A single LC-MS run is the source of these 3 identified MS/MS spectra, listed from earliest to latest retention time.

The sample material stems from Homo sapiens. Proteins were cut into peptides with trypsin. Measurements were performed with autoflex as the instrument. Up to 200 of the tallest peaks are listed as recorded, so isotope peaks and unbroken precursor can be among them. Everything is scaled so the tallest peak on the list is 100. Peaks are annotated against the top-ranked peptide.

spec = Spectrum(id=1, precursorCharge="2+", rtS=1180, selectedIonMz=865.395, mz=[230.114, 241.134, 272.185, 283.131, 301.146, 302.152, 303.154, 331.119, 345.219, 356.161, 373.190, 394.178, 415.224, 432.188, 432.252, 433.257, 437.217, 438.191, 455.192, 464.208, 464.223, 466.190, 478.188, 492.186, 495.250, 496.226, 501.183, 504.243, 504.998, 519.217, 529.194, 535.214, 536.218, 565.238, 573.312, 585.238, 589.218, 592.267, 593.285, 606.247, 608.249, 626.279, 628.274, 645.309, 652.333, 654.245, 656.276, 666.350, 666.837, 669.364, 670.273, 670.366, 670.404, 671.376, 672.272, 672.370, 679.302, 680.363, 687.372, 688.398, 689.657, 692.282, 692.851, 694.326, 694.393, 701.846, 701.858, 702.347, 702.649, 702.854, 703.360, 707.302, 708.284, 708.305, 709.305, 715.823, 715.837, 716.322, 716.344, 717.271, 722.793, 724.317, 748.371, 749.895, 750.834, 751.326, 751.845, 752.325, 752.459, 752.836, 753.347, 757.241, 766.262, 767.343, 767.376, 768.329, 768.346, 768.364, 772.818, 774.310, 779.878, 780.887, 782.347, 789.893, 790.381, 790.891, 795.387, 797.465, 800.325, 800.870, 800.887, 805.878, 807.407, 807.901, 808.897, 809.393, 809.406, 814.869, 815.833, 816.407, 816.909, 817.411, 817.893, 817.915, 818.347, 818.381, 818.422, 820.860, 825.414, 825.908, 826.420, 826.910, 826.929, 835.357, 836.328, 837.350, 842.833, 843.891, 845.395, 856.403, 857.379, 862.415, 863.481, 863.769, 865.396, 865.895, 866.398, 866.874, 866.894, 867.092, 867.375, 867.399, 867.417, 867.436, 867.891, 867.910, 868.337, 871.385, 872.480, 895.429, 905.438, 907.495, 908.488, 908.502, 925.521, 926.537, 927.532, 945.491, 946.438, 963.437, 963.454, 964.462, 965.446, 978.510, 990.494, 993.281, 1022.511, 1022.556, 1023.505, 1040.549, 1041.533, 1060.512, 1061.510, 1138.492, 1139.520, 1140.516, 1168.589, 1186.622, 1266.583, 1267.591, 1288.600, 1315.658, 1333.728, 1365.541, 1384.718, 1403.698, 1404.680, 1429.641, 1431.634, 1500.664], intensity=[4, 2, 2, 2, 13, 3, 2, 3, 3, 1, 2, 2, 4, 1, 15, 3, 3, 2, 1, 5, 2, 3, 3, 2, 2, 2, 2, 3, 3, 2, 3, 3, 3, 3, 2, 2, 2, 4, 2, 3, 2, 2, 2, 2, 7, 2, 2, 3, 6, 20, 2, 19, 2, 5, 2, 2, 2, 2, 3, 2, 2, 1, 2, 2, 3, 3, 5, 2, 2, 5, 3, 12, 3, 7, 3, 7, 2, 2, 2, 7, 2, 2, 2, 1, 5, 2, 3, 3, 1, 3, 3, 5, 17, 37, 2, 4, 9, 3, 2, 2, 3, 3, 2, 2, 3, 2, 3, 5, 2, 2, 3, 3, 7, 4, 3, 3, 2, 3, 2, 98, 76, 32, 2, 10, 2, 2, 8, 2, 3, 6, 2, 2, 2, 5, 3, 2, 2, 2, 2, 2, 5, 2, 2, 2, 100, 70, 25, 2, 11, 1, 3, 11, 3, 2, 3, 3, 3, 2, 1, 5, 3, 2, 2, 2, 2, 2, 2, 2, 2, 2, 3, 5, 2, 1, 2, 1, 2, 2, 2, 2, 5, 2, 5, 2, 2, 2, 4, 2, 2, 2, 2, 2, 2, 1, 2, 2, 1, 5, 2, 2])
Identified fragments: b2 (230.114); b3 (301.146); b3 iso1 (302.152); y3 (345.219); y4-NH3 (415.224); y4 (432.252); y4 iso1 (433.257); b4 (464.208); internal AYQD (478.188); internal YQDQ (535.214); b5 (592.267); y12-H3PO4++ (666.350); y7-H3PO4 (669.364); a6 (679.302); y13-H3PO4++ (701.858); b6 (707.302); b6 iso1 (708.305); b6 iso2 (709.305); y13++ (750.834); y7 (767.343); y7 iso1 (768.346); y8-H3PO4 (797.465); y14-H2O++ (805.878); y14++ (814.869); precursor-H3PO4++ (816.407); precursor-H3PO4++ iso1 (816.909); precursor-H3PO4++ iso2 (817.411); precursor-H3PO4++ iso3 (817.915); b7 (835.357); precursor-H2O++ (856.403); precursor++ (865.396); precursor++ iso1 (865.895); precursor++ iso2 (866.398); precursor++ iso3 (866.894); y8 (895.429); y9-H3PO4 (925.521); b8-NH3 (946.438); b8 (963.454); y9 (1023.505); y10-H3PO4 (1040.549); b9 (1060.512); y11-H3PO4 (1168.589); y11 (1266.583); y11 iso1 (1267.591); y12 (1429.641); y13 (1500.664)
Potential peptides:
- TQAYQDQKPGT(ph)SGLR [0.90]
- TQAYQDQKPGTS(ph)GLR [0.05]
Same sequence; the site is what is uncertain.

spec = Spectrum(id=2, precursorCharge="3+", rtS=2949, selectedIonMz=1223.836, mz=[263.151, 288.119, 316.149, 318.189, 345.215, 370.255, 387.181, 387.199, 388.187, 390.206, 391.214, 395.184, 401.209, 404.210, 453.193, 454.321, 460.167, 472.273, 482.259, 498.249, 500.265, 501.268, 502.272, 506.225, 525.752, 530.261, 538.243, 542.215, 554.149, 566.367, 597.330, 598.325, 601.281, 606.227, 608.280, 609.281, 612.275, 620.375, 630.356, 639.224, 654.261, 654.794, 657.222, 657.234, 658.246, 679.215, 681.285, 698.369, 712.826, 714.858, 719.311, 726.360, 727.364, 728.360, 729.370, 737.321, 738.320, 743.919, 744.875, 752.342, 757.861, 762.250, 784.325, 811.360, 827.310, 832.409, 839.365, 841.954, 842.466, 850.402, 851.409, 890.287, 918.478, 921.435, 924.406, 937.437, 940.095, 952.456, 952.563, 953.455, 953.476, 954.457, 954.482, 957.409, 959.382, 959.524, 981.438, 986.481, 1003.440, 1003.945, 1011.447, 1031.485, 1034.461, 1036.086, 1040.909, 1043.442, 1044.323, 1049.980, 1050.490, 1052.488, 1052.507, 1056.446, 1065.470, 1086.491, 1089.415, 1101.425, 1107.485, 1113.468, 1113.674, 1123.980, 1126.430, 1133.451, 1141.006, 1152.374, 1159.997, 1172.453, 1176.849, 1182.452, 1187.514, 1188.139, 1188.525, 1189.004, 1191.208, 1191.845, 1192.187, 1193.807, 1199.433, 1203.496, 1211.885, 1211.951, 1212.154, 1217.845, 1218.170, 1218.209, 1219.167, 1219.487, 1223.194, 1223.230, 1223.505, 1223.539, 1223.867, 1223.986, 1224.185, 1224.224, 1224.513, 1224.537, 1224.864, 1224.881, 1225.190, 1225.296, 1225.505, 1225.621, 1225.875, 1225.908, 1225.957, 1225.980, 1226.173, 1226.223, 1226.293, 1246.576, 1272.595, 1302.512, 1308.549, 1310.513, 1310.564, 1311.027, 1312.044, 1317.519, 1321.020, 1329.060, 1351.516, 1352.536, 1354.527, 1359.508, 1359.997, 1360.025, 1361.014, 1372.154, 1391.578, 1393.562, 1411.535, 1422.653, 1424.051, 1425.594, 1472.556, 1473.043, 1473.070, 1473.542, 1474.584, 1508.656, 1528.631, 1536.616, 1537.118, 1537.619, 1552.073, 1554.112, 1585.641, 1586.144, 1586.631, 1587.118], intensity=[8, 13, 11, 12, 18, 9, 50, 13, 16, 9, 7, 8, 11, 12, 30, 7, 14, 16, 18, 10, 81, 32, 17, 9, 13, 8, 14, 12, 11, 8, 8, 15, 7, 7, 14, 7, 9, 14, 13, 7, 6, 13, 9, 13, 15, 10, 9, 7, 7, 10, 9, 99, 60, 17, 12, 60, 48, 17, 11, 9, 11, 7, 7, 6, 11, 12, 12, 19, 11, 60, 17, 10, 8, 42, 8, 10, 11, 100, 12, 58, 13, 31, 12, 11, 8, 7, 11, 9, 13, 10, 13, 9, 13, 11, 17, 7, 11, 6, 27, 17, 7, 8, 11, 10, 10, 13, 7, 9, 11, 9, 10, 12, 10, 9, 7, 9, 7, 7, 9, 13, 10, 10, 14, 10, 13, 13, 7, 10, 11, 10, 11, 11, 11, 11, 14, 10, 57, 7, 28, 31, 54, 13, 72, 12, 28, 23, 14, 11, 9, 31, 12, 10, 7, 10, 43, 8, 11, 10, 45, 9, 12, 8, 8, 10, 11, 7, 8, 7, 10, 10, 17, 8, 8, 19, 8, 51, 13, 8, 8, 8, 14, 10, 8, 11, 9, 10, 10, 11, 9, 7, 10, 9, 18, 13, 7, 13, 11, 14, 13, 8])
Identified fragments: internal TDA (288.119); b3 (316.149); b4 (387.181); b4 iso1 (388.187); y3 (390.206); internal PEPE (453.193); a5 (472.273); b5-H2O (482.259); b5 (500.265); b5 iso1 (501.268); b5 iso2 (502.272); y9++ (525.752); b6 (597.330); y5 (608.280); y5 iso1 (609.281); y11++ (654.794); a7 (698.369); y12++ (719.311); b7 (726.360); b7 iso1 (727.364); y6 (737.321); y6 iso1 (738.320); y7-H2O (832.409); y14-H2O++ (839.365); y7 (850.402); y7 iso1 (851.409); y8 (921.435); b9 (952.456); b9 iso1 (953.455); b9 iso2 (954.457); y9-CH4SO (986.481); b10-H2O (1031.485); y9 (1050.490); y18++ (1089.415); precursor-H2O+++ (1217.845); precursor-H2O+++ iso1 (1218.170); y11 (1308.549); y24-H3PO4++ (1310.513); y24++ (1359.508); y25++ (1424.051); y26++ (1472.556); y28-H3PO4++ (1536.616); y27++ (1537.118); y27++ iso1 (1537.619); y28++ (1585.641); y28++ iso1 (1586.144)
Potential peptides:
- VTDALPEPEPPGAM(ox)AAS(ph)EDEEEEEEALEAM(ox)QSR [0.90]

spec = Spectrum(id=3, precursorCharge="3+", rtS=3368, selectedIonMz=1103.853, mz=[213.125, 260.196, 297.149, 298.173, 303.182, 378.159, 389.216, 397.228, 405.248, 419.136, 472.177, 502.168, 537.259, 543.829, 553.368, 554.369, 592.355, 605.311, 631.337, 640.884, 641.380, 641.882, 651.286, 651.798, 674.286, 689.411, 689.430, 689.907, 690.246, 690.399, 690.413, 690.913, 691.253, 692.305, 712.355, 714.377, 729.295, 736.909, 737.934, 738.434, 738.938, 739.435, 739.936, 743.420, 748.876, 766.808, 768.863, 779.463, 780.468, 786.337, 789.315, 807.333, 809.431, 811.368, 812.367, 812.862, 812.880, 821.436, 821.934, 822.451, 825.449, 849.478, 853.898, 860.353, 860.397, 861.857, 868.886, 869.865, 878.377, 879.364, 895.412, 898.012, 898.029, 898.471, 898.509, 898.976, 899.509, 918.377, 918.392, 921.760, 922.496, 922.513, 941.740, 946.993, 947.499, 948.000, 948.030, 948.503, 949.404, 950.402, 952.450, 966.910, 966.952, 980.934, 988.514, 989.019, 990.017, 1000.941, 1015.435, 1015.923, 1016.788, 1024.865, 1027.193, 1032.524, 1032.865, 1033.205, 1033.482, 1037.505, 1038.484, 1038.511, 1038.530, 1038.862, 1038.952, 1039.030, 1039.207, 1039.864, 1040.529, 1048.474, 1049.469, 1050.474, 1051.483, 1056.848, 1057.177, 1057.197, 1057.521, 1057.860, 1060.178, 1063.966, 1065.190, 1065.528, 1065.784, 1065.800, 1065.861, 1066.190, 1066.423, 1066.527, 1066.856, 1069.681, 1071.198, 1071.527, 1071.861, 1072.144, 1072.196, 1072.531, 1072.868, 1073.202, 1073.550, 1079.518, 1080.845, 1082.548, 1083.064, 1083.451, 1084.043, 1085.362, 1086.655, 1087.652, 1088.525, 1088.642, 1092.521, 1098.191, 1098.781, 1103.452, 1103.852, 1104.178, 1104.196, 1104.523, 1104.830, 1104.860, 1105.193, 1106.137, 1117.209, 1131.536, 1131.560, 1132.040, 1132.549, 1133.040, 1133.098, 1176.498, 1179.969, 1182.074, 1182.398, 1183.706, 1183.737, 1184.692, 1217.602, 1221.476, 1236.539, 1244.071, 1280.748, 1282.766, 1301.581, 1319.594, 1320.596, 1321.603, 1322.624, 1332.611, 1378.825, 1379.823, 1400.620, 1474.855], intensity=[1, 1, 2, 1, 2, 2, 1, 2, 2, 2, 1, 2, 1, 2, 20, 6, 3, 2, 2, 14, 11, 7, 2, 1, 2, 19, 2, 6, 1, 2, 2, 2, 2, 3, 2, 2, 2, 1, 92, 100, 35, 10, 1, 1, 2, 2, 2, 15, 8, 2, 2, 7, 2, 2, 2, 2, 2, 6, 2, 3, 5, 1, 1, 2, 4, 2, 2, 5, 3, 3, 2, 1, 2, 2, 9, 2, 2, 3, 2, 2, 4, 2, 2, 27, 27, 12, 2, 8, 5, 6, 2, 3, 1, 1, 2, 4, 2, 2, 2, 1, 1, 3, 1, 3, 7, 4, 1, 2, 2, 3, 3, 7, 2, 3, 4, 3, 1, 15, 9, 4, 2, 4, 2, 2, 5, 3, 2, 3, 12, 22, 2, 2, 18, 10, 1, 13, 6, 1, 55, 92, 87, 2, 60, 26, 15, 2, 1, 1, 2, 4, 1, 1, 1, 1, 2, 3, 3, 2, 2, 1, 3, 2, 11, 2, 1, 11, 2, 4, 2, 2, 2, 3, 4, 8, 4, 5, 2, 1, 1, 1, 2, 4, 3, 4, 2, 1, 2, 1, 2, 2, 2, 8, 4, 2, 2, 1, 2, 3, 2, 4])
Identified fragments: y2 (260.196); internal PPPP (389.216); internal PPPL (405.248); y10++ (543.829); y5 (553.368); y5 iso1 (554.369); y11++ (592.355); y12++ (640.884); y12++ iso1 (641.380); y12++ iso2 (641.882); b6-H2O (674.286); y13++ (689.411); y13++ iso1 (689.907); y13++ iso2 (690.413); y13++ iso3 (690.913); b6 (692.305); y14++ (737.934); y14++ iso1 (738.434); y14++ iso2 (738.938); y14++ iso3 (739.435); y7 (779.463); y7 iso1 (780.468); b7-H2O (789.315); b7 (807.333); y15++ (821.436); y15++ iso1 (821.934); y17-H3PO4++ (849.478); b8-H2O (860.353); b8 (878.377); y18-H3PO4++ (898.012); y17++ (898.471); y17++ iso1 (898.976); y18++ (946.993); y18++ iso1 (947.499); y18++ iso2 (948.000); y18++ iso3 (948.503); b9 (949.404); b9 iso1 (950.402); y19-H3PO4++ (988.514); y19-H3PO4++ iso1 (989.019); y19++ (1037.505); b10 (1048.474); b10 iso1 (1049.469); b10 iso2 (1050.474); b10 iso3 (1051.483); precursor-H3PO4+++ (1071.198); precursor-H3PO4+++ iso1 (1071.527); precursor-H3PO4+++ iso2 (1071.861); precursor-H3PO4+++ iso3 (1072.196); y20-NH3++ (1079.518); y21-H3PO4++ (1082.548); y10 (1086.655); y10 iso1 (1087.652); precursor-NH3+++ (1098.191); precursor+++ (1103.852); precursor+++ iso1 (1104.178); y21++ (1131.536); y21++ iso1 (1132.040); y21++ iso2 (1132.549); y11 (1183.706); b12 (1236.539); y12 (1280.748); b13-H3PO4 (1319.594); b13-H3PO4 iso1 (1320.596); b13-H3PO4 iso2 (1321.603); y14 (1474.855)
Potential peptides:
- YPLC(cam)SADAAVSTT(ph)PPGS(ph)PPPPPPLPEPPVLK [0.95]